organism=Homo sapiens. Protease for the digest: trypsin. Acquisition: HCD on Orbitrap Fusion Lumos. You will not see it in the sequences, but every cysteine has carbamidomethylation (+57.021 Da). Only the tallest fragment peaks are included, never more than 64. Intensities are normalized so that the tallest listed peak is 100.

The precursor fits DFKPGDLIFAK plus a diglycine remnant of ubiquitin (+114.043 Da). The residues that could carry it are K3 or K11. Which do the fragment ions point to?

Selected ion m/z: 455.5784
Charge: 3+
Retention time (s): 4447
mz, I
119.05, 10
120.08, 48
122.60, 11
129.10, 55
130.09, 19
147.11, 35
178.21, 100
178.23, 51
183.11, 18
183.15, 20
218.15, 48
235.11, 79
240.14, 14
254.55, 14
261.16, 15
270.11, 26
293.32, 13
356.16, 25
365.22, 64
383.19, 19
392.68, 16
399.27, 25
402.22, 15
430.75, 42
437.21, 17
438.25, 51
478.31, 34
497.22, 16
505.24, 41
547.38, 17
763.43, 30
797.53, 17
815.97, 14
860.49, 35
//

K3 is the site: DFK(+114.04)PGDLIFAK. K3, not K11, is consistent with y2 at 218.15, y3 at 365.22 and y8^2+ at 430.75.

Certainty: confident
Fragment ions:
y1: 147.11
y2: 218.15
y3: 365.22
y3^2+: 183.11
y4: 478.31
y7: 763.43
y8: 860.49
y8^2+: 430.75
b3: 505.24
y1-18: 129.10
y1-17: 130.09
a2: 235.11
internal-PGD: 270.11
internal-PGDL: 383.19
imm. F: 120.08